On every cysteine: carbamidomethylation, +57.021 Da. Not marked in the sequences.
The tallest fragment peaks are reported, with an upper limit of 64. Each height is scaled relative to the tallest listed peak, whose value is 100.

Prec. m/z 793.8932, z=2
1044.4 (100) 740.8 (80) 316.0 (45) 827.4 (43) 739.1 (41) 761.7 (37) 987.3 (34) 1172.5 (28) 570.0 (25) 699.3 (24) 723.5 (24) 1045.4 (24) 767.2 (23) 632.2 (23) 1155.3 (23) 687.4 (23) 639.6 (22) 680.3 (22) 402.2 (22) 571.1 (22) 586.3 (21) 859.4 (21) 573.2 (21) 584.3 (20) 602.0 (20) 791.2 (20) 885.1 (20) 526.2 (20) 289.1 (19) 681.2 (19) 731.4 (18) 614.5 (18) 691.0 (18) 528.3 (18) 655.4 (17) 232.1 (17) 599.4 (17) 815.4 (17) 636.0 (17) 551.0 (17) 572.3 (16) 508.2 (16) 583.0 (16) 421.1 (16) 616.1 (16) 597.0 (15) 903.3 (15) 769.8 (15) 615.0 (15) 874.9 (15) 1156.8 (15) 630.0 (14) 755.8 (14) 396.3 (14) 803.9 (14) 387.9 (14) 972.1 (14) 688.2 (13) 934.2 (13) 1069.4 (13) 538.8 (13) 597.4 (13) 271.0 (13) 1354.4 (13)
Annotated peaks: 232.1 is y2, 289.1 is y3, 402.2 is y4, 572.3 is y6, 687.4 is y7, 859.4 is y9, 987.3 is y11, 1044.4 is y12, 1172.5 is y13, 316.0 is b3, 271.0 is y3-H2O, 526.2 is b5-NH3, 688.2 is y7 isotope, 1045.4 is y12 isotope
ID: SDLVQGGAGDDVALGGR, confident
Mods: none; Precursor mass error: +1.4 ppm; Bonds covered: 10 of 16; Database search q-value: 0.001; Source protein: Hemolysin-type calcium-binding region (Tery_2710, Q111C6); Protein positions: 141-157; Organism: Trichodesmium erythraeum; Neutral mass: 1585.772 Da; Peptide ends: one end was not made by the enzyme

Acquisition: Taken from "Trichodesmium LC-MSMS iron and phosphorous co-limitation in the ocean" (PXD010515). The sample originates from Trichodesmium erythraeum IMS101. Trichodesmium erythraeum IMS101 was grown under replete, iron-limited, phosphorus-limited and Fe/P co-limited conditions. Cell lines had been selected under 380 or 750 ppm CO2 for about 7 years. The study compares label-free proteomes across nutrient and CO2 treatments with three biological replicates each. Protease: trypsin. Spectra were acquired on Orbitrap Fusion. Fragment masses are of low resolution, good to about 0.5 m/z.